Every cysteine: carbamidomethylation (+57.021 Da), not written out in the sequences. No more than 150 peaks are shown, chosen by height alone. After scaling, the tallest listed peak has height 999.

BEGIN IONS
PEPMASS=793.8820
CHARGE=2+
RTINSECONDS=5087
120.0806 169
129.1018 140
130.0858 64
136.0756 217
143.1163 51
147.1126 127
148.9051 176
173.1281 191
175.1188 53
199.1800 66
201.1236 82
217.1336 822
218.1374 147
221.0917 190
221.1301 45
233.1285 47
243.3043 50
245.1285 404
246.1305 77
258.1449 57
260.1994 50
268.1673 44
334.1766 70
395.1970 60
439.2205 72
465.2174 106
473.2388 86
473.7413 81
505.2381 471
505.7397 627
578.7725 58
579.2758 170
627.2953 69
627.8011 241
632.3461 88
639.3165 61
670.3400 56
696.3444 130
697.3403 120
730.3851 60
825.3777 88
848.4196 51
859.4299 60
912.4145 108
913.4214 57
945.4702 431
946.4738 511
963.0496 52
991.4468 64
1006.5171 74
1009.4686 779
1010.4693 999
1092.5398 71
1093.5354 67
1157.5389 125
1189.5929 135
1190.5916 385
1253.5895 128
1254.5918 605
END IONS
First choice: YGIPFPSEGPFTM(+15.99)K
Match probability: 0.99
Mods: oxidation on M13
Molecular formula: C75H107N15O21S
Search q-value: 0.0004
Protein: indole-3-pyruvate monooxygenase (KIW84_031067, A0A9D5AZU3)
Location: 258-271
Taxon: Pisum sativum
Order taken from the database: Y1-G2, P10-F11, T12-M13
Annotation:
120.0806  Imm-F
129.1018  y1-H2O
130.0858  y1-NH3
136.0756  Imm-Y
147.1126  y1
221.0917  b2
268.1673  internal GIP
334.1766  b3
395.1970  y3
473.2388  y9-CH4SO 2+
473.7413  y9-CH4SO 2+ 13C
505.2381  y9 2+
578.7725  y10 2+
627.2953  y11 2+
639.3165  y5
696.3444  y6
825.3777  y7
848.4196  y8-CH4SO
912.4145  y8
913.4214  y8 13C
945.4702  y9-CH4SO
946.4738  y9-CH4SO 13C
991.4468  y9-H2O
1009.4686  y9
1092.5398  y10-CH4SO
1093.5354  y10-CH4SO 13C
1189.5929  y11-CH4SO
1253.5895  y11

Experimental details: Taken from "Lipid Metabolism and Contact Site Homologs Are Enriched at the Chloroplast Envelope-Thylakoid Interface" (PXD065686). Source organism: Lathyrus oleraceus. Sample conditions: material: chloroplast membrane fraction; extract: sucrose gradient membrane fraction, in-gel tryptic digest. Proteolysis: trypsin. The mass spectrometer used for acquisition was Orbitrap Eclipse.